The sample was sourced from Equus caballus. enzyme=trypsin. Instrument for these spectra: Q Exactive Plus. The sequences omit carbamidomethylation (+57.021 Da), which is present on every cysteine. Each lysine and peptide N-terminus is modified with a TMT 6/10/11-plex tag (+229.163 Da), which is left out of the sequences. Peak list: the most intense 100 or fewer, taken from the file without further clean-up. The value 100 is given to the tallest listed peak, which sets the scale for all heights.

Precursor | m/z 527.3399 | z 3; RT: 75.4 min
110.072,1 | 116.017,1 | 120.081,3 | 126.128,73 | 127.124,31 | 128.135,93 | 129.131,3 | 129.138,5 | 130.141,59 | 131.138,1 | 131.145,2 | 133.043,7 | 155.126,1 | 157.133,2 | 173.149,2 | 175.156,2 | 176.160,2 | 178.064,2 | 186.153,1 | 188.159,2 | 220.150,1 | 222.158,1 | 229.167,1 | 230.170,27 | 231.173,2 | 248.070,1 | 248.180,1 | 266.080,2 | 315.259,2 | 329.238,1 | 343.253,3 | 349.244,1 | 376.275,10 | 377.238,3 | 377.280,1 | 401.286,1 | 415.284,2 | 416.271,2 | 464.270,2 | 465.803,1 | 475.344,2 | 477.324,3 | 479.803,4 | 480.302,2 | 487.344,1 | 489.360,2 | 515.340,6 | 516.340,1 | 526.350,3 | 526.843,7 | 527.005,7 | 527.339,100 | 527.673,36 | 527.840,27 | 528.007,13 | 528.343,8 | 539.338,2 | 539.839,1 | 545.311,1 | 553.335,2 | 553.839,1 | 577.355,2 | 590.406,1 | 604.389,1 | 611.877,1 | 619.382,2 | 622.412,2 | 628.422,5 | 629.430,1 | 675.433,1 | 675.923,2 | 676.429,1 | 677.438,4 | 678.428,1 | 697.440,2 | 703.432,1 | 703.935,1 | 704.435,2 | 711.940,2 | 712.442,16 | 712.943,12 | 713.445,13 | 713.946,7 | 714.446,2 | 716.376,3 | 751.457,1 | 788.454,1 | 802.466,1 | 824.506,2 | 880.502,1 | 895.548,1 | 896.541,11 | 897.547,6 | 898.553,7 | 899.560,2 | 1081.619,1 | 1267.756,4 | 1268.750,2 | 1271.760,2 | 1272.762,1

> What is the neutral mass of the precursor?
From (m/z − 1.00728) × 3 we get 1578.998 Da.

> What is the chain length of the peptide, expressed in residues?
Peptide length = 7 residues.

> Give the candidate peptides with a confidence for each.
{"LKEQ(deam)FVK": "firm"}

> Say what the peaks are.
imm F at 120.081, reporter ion at 126.128, reporter ion at 127.124, reporter ion at 128.135, reporter ion at 129.131, reporter ion at 129.138, reporter ion at 130.141, reporter ion at 131.138, reporter ion at 131.145, intact tag at 230.170, intact tag 13C at 231.173, a1+ at 315.259, b1+ at 343.253, y1+ at 376.275, y1+ 13C at 377.280, b3++ at 415.284, y2+ at 475.344, b4++ at 479.803, b4++ 13C at 480.302, parent+++ at 527.339, parent+++ 13C at 527.673, parent+++ 13C2 at 528.007, parent+++ 13C3 at 528.343, b5++ at 553.335, b5++ 13C at 553.839, y6++ at 619.382, y3+ at 622.412, y4+ at 751.457, y5+ at 880.502

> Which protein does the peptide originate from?
Gamma-tubulin complex component 6 (TUBGCP6, F6R8L3), residues 709 to 715.

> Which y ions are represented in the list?
y1, y2, y3, y4, y5 and y6.

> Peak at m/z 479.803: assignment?
It is b4++ at m/z 479.803: the first 4 residues (LKEQ), charge 2+.

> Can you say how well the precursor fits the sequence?
The calculated m/z comes out at 527.3391, for an error of +1.6 ppm.